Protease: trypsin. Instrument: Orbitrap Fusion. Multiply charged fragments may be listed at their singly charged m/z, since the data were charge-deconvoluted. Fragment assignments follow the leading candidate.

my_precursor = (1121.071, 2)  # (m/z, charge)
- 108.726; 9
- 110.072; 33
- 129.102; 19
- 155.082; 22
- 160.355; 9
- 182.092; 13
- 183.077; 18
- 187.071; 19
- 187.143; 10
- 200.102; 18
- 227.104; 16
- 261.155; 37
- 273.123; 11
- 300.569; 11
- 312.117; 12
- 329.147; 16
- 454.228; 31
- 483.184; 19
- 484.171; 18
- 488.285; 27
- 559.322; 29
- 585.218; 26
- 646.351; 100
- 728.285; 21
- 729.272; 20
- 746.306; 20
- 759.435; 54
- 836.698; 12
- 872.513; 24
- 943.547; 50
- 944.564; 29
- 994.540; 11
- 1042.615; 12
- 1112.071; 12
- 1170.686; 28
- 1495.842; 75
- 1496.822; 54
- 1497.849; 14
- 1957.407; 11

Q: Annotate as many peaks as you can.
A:
261.155: y2+ +NK
488.285: y4+ +NI
559.322: y5+ +A
646.351: y6+ +S
759.435: y7+ +L
872.513: y8+ +L
943.547: y9+ +A
1042.615: y10+ +V
1170.686: y11+ +Q
1495.842: y14+ +PEV
200.102: b2+ +QA
329.147: b3+ +E
746.306: b8+
129.102: y1-H2O+
182.092: b2-H2O+
183.077: b2-NH3+
312.117: b3-NH3+
483.184: b5-H2O+
484.171: b5-NH3+
585.218: b6-NH3+
728.285: b8-H2O+
729.272: b8-NH3+
1112.071: precursor-H2O++
187.071: int EG
227.104: int PE
454.228: int PEVQ

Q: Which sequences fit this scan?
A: QAEGDTGSPEVQVALLSANINK - 0.99